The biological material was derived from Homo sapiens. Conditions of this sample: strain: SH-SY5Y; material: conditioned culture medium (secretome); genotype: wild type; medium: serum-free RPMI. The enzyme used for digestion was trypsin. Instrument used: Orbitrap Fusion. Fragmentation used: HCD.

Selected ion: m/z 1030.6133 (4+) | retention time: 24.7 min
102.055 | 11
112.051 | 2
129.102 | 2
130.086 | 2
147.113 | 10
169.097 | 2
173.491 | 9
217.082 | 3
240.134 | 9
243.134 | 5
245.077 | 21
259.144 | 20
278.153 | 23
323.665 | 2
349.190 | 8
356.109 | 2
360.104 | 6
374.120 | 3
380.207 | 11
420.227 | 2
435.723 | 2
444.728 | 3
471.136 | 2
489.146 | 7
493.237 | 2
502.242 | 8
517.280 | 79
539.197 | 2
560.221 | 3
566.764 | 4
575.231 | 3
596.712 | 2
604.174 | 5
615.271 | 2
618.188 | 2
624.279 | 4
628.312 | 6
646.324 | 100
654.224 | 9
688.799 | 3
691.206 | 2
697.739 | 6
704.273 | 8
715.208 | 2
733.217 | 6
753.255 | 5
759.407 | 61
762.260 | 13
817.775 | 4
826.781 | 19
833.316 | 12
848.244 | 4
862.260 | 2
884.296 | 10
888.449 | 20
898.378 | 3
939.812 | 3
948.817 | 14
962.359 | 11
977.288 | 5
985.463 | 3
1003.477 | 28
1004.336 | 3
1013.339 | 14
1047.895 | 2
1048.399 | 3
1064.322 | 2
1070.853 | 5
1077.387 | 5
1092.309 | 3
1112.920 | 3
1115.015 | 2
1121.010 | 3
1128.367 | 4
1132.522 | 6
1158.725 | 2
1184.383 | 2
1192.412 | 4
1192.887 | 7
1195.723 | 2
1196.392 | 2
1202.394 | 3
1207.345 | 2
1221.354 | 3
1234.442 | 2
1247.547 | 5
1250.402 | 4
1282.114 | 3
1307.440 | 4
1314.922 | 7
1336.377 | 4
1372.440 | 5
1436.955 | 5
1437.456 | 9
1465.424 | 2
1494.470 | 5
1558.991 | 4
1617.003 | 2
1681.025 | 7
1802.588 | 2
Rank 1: KEDSDEEEDDDSEEDEEDDEDEDEDEDEIEPAAMK (0.99)
Modifications: none
Precursor error: -2.8 ppm
Intensity explained: 89%
Backbone bonds with an ion: 30 of 34
Taxon: Homo sapiens
Order not shown by the fragments: K1-D5
Explained peaks:
  102.055 immonium E
  129.102 y1-H2O
  130.086 y1-NH3
  147.113 y1
  169.097 internal PA
  217.082 internal SE
  240.134 b2-H2O
  243.134 internal EI
  245.077 internal ED
  259.144 y5++
  278.153 y2
  323.665 y6++
  349.190 y3
  356.109 internal DEE-H2O
  360.104 internal EDD
  374.120 internal DEE
  380.207 y7++
  420.227 y4
  435.723 y8-H2O++
  444.728 y8++
  489.146 internal EEDD
  493.237 y9-H2O++
  502.242 y9++
  517.280 y5
  539.197 b9++
  566.764 y10++
  575.231 b5
  596.712 b10++
  615.271 y11-H2O++
  624.279 y11++
  628.312 y6-H2O
  646.324 y6
  654.224 b11++
  688.799 y12++
  697.739 b12++
  704.273 b6
  753.255 b13-H2O++
  759.407 y7
  762.260 b13++
  817.775 b14-H2O++
  826.781 b14++
  833.316 b7
  884.296 b15++
  888.449 y8
  939.812 b16-H2O++
  948.817 b16++
  962.359 b8
  985.463 y9-H2O
  1003.477 y9
  1004.336 b17-H2O++
  1013.339 b17++
  1047.895 y18++
  1048.399 y18++ isotope
  1070.853 b18++
  1077.387 b9
  1128.367 b19++
  1132.522 y10
  1184.383 b20-NH3++
  1192.412 b10
  1192.887 b20++
  1234.442 y21++
  1247.547 y11
  1250.402 b21++
  1307.440 b11
  1314.922 b22++
  1372.440 b23++
  1436.955 b24++
  1437.456 b24++ isotope
  1494.470 b25++
  1558.991 b26++
  1681.025 b28++